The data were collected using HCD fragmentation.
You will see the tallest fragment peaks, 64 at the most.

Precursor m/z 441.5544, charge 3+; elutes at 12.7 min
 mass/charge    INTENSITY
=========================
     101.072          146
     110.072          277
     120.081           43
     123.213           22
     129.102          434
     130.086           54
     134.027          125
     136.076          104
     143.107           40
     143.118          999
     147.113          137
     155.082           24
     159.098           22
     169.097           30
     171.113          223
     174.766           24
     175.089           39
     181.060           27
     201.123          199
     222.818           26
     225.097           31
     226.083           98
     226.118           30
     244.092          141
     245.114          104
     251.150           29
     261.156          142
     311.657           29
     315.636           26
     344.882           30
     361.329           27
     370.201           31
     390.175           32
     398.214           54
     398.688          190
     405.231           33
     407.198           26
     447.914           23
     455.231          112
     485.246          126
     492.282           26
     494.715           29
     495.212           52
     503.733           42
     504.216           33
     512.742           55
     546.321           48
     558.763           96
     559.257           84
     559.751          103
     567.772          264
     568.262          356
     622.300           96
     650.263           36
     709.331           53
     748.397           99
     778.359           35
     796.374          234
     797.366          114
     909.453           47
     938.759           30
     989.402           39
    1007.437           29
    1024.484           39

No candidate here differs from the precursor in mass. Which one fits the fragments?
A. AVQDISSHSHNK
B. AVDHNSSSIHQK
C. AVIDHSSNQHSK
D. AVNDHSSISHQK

A, namely AVQDISSHSHNK. b and y ions matched in the spectrum: 14 for A, 2 for B, 2 for C and 2 for D.

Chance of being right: 0.99
Fragment annotation: 147.11 y1; 261.16 y2; 398.21 y3; 485.25 y4; 622.30 y5; 311.66 y5²⁺; 709.33 y6; 796.37 y7; 398.69 y7²⁺; 909.45 y8; 455.23 y8²⁺; 1024.48 y9; 512.74 y9²⁺; 171.11 b2; 129.10 y1-H2O; 130.09 y1-NH3; 778.36 y7-H2O; 390.18 y7-NH3²⁺; 503.73 y9-H2O²⁺; 567.77 y10-H2O²⁺; 568.26 y10-NH3²⁺; 143.12 a2; 201.12 int. IS; 225.10 int. SH; 244.09 int. QD; 101.07 Q immonium; 110.07 H immonium